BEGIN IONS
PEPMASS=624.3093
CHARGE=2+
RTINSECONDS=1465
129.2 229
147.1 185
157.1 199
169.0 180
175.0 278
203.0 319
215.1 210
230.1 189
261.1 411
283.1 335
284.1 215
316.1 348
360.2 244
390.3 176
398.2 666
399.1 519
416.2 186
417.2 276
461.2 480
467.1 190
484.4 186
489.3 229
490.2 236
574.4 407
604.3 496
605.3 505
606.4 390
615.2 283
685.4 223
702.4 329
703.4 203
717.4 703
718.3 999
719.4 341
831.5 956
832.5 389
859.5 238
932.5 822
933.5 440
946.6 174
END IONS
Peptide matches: {"SDLTEQIAEGGK": "99%"}
PTMs: none
Chemical formula: C51H86N14O22
Monoisotopic mass: 1246.6041 Da
Matched intensity: 48%
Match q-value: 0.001
Peptide ends: one end was not made by the enzyme
Residues the ladder does not order: S1-D2
Identified fragments:
129.2 → y1-H2O
147.1 → y1
175.0 → a2
203.0 → b2
261.1 → y3
316.1 → b3
390.3 → y4
416.2 → y8 2+
417.2 → b4
461.2 → y5
467.1 → y9 2+
574.4 → y6
615.2 → parent-H2O 2+
685.4 → y7-NH3
702.4 → y7
831.5 → y8
832.5 → y8 iso1
932.5 → y9
933.5 → y9 iso1

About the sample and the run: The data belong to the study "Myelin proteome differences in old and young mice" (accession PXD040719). The sample was obtained from Mus musculus. The sample: strain: C57BL/6J; material: sciatic nerve myelin fraction (pooled nerves); extract: myelin isolated by sucrose gradient ultracentrifugation. The peptides come from proteins digested with trypsin. These are HCD spectra acquired on Orbitrap Fusion Lumos. Fragment tolerance: 0.5 m/z.